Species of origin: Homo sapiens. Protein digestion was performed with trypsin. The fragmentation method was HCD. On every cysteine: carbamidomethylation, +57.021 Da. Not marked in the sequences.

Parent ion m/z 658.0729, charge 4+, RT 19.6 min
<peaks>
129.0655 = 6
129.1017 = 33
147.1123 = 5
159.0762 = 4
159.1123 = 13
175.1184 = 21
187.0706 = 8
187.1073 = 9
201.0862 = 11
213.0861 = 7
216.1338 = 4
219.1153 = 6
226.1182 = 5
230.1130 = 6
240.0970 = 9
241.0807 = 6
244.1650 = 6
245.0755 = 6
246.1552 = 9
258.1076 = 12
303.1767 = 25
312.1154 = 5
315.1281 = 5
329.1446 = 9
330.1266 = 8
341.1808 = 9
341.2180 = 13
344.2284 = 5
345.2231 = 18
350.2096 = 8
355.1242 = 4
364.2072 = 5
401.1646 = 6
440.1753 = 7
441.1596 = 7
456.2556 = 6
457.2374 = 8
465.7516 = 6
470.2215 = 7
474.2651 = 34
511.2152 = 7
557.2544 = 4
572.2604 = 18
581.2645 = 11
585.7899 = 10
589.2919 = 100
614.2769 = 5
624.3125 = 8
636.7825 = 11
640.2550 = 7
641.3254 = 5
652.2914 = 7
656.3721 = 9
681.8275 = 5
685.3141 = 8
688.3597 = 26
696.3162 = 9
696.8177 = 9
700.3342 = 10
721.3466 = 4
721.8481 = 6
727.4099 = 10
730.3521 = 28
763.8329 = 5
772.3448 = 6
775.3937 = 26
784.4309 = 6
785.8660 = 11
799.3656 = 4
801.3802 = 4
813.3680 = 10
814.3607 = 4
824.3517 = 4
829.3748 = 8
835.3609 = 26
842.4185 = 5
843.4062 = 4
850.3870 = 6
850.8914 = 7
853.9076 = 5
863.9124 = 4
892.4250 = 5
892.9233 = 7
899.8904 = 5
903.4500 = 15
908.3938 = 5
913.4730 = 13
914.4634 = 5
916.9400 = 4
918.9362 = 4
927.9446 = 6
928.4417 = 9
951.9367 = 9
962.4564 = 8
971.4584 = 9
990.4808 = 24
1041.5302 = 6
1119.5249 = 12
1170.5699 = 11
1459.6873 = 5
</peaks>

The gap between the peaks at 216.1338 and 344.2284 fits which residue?
Delta = 128.0946; match: lysine (K) (residue mass 128.0950).

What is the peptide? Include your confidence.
{"KSKGPSAAGEQEPDKESGASVDEVAR": "firm, 99%"}

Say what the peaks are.
y1 at 175.1184; y2 at 246.1552; y3 at 345.2231; y4 at 474.2651; y5 at 589.2919; y6 at 688.3597; y7 at 775.3937; y9 at 903.4500; y10 at 990.4808; y11 at 1119.5249; y12²⁺ at 624.3125; y13²⁺ at 681.8275; y14 at 1459.6873; y14²⁺ at 730.3521; y18²⁺ at 951.9367; b2 at 216.1338; b3 at 344.2284; b7 at 656.3721; b8 at 727.4099; b8²⁺ at 364.2072; b9 at 784.4309; b10 at 913.4730; b10²⁺ at 457.2374; b11 at 1041.5302; b12 at 1170.5699; b12²⁺ at 585.7899; b17²⁺ at 863.9124; b18²⁺ at 892.4250; b19²⁺ at 927.9446; b20²⁺ at 971.4584; y4-H2O at 456.2556; y5-NH3 at 572.2604; y14-H2O²⁺ at 721.3466; y15-H2O²⁺ at 785.8660; y16-NH3²⁺ at 850.3870; b19-H2O²⁺ at 918.9362; b20-H2O²⁺ at 962.4564; int. AG at 129.0655; int. SA at 159.0762; int. SV-CO at 159.1123; int. GE at 187.0706; int. SV at 187.1073; int. PD at 213.0861; int. SAA at 230.1130; int. EQ-H2O at 240.0970; int. DE at 245.0755; int. EQ at 258.1076; int. GEQ at 315.1281; int. AAGE at 329.1446; int. PDK at 341.1808; int. EPDK at 470.2215; int. PDKES at 557.2544; int. PDKESG at 614.2769; y14-H2O²⁺ M+1 at 721.8481; y16-NH3²⁺ M+1 at 850.8914; b18²⁺ M+1 at 892.9233; b19²⁺ M+1 at 928.4417

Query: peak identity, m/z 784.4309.
The peak at m/z 784.4309 comes from b9, that is, the first 9 residues (KSKGPSAAG), charge 1+.